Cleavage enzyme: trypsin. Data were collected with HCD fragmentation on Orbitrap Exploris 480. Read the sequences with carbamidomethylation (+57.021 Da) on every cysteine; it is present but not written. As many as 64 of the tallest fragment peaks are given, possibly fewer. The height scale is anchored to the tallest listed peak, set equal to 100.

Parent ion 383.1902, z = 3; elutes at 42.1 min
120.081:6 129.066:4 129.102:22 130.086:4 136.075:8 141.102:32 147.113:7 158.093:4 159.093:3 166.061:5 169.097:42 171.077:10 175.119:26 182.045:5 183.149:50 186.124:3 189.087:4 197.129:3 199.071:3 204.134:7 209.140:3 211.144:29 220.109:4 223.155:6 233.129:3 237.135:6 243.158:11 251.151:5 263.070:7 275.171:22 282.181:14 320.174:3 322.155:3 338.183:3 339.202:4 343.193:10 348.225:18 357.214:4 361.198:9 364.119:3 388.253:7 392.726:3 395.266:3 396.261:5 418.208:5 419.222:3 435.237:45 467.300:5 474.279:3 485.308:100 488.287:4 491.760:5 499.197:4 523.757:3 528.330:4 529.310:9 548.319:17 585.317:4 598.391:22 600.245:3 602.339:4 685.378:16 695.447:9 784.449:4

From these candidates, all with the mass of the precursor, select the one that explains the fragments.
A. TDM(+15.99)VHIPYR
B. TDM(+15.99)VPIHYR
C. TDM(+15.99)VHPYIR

A.

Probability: 99%
What each peak is:
imm Y	136.075
y1-17	158.093
y1	175.119
a2	189.087
b2-18	199.071
y2-18	320.174
y2	338.183
y5^2+	343.193
b3	364.119
y6^2+	392.726
y3-17	418.208
y3	435.237
y8-64^2+	491.760
int(DM(+15.99)VH)	499.197
y8^2+	523.757
y4	548.319
b5	600.245
y5	685.378
y6	784.449
Probably co-isolated: APLPLAGK, 2+, precursor 383.74. Ions: y1 147.113, b2 169.097, y2 204.134, y3 275.171, b3 282.181, y4 388.253, y5 485.308, y6 598.391, y7 695.447